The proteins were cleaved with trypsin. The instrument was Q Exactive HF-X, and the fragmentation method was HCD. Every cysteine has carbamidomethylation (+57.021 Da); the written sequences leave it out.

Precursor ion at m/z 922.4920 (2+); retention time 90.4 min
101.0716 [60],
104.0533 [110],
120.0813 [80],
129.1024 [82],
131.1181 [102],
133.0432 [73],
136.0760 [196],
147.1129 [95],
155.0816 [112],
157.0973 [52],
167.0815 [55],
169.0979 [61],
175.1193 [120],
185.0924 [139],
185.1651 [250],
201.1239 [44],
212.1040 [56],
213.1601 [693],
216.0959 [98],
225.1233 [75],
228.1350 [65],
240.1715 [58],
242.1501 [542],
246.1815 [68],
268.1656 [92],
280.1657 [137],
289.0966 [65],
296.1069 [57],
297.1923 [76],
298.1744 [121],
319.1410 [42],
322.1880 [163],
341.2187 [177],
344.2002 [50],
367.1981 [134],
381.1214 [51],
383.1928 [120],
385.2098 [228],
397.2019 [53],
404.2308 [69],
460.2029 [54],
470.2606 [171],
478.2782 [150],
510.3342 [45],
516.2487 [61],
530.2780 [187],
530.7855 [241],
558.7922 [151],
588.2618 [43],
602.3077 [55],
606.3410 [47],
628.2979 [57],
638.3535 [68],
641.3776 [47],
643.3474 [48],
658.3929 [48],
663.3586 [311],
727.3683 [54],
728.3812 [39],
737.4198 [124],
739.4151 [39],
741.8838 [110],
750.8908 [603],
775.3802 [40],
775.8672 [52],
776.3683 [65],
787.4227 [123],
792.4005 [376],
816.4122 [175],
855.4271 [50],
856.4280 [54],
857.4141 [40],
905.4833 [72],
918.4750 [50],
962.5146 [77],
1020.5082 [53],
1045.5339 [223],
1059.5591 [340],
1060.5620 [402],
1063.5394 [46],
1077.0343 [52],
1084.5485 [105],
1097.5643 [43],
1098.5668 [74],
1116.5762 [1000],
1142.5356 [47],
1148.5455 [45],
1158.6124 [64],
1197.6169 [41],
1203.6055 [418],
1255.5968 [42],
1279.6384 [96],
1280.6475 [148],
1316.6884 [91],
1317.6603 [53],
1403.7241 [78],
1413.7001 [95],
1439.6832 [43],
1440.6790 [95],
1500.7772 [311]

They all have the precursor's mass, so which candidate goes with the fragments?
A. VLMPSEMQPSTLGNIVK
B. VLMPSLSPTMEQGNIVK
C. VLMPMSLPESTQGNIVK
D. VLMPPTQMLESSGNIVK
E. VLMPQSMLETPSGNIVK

It's B: VLMPSLSPTMEQGNIVK. Matched ions (b and y): 9 for A, 16 for B, 9 for C, 8 for D and 8 for E.

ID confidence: 99%
Interpreted peaks:
* 101.0716 = imm Q
* 104.0533 = imm M
* 129.1024 = y1-H2O
* 147.1129 = y1
* 185.1651 = a2
* 213.1601 = b2
* 246.1815 = y2
* 280.1657 = int. PSL-H2O
* 298.1744 = int. PSL
* 344.2002 = b3
* 385.2098 = int. PSLS
* 558.7922 = y10²⁺
* 602.3077 = y11²⁺
* 641.3776 = b6
* 658.3929 = y6
* 741.8838 = y14-H2O²⁺
* 750.8908 = y14²⁺
* 816.4122 = y15²⁺
* 918.4750 = y8
* 1098.5668 = y10-H2O
* 1116.5762 = y10
* 1203.6055 = y11
* 1316.6884 = y12
* 1403.7241 = y13
* 1500.7772 = y14
Another precursor seems to contribute: LQVEPAVDTSGVQCYGPGIEGQGVFR (3+, m/z 921.79): y1 175.1193, b2 242.1501, y2 322.1880, b3 341.2187, b4 470.2606, y4 478.2782, y5 606.3410, b6 638.3535, y6 663.3586, b7 737.4198, y7 792.4005, y8 905.4833, y10 1059.5591, y12 1279.6384, y13 1439.6832